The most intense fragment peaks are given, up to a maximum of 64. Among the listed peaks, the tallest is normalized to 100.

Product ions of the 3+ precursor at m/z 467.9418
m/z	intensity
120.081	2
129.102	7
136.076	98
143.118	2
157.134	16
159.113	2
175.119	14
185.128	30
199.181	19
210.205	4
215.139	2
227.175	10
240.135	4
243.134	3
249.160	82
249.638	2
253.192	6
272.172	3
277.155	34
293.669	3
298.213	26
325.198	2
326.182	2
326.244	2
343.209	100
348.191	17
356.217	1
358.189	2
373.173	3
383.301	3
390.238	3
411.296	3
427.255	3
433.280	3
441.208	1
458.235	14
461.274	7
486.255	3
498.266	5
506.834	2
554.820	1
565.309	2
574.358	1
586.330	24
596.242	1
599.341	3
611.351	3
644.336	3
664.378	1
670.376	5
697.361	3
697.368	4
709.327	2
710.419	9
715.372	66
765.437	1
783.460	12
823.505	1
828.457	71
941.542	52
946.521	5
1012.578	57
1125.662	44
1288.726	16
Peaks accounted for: imm(Y) = 136.08 | int. LA-CO = 157.13 | y1 = 175.12 | int. LA = 185.13 | int. LI-CO = 199.18 | int. IE-CO = 215.14 | int. LI = 227.18 | int. IE = 243.13 | a2 = 249.16 | b2 = 277.16 | y5^2+ = 293.67 | int. LAL = 298.21 | y3-H2O = 325.20 | y3-NH3 = 326.18 | y3 = 343.21 | int. YLA = 348.19 | int. LIE = 356.22 | y6^2+ = 358.19 | int. EKD = 373.17 | b3 = 390.24 | int. LALI = 411.30 | int. ALIE = 427.26 | a4 = 433.28 | y4-NH3 = 441.21 | y4 = 458.24 | b4 = 461.27 | int. IEKD = 486.26 | y10-NH3^2+ = 554.82 | b5 = 574.36 | y5 = 586.33 | y6-H2O = 697.36 | y6 = 715.37 | y7 = 828.46 | y8 = 941.54 | y9 = 1012.58 | y10 = 1125.66 | y11 = 1288.73
Shortlist:
1. LYLALIEKDPAR (confidence 99%)
Calculated mass: 1400.8028 Da; Share of listed intensity explained: 90%; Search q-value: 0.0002; Protein match: ABC-1 domain-containing protein (NCAV_0011, A0A2K5ANJ2); Neutral mass: 1400.804 Da; Order taken from the database: P10-A11

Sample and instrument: Material from Candidatus Nitrosocaldus cavascurensis was analysed. Experimental condition: material: cell membrane fraction; medium: freshwater medium with 1 mM ammonium chloride and 1 mM pyruvate; setting: bioreactor batch culture at 68 °C, pH 7.0; extract: n-dodecyl-beta-D-maltoside solubilized membrane proteins, blue-native PAGE gel bands. Digestion of the proteins employed trypsin. Spectrometer: Q Exactive HF. Where isotope peaks gave a fragment's charge, it was converted to its singly charged m/z.